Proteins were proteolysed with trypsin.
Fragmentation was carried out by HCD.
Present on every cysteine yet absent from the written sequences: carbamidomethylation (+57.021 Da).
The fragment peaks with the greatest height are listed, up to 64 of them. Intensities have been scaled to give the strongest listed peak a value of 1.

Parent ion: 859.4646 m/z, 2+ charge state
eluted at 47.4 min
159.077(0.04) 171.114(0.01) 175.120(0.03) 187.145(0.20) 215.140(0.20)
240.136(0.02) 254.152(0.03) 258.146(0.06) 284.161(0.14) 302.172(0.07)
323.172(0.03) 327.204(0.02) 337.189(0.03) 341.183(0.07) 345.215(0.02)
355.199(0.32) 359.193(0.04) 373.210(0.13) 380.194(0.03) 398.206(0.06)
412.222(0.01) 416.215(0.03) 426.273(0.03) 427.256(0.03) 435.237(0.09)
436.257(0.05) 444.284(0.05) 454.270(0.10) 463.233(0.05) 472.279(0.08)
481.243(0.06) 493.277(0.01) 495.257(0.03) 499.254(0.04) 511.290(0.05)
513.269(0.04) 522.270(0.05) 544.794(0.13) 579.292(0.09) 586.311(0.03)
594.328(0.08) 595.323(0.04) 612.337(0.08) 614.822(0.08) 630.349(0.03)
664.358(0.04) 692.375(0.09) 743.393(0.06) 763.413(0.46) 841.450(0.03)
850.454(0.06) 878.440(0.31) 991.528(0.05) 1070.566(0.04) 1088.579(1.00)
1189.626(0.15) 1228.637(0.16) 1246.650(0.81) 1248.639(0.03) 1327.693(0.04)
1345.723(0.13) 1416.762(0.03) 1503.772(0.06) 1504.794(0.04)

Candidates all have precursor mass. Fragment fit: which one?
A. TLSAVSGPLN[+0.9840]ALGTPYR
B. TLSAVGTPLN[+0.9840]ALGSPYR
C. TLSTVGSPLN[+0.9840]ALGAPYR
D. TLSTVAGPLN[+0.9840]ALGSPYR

Choose B, TLSAVGTPLN[+0.9840]ALGSPYR. Tally of matched b and y ions: 10 for A, 20 for B, 7 for C and 15 for D.

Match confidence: confident
Annotation: {"175.120": "y1", "435.237": "y3", "522.270": "y4", "579.292": "y5", "692.375": "y6", "763.413": "y7", "878.440": "y8", "991.528": "y9", "1088.579": "y10", "544.794": "y10(2+)", "1189.626": "y11", "595.323": "y11(2+)", "1246.650": "y12", "1345.723": "y13", "1416.762": "y14", "215.140": "b2", "302.172": "b3", "373.210": "b4", "472.279": "b5", "630.349": "b7", "1070.566": "y10-18", "586.311": "y11-18(2+)", "1228.637": "y12-18", "614.822": "y12-18(2+)", "664.358": "y13-18(2+)", "743.393": "y15-18(2+)", "284.161": "b3-18", "355.199": "b4-18", "454.270": "b5-18", "511.290": "b6-18", "612.337": "b7-18", "187.145": "a2", "345.215": "a4", "444.284": "a5", "850.454": "prec-18(2+)", "159.077": "int. SA", "171.114": "int. AV", "240.136": "int. SAV-18", "258.146": "int. SAV"}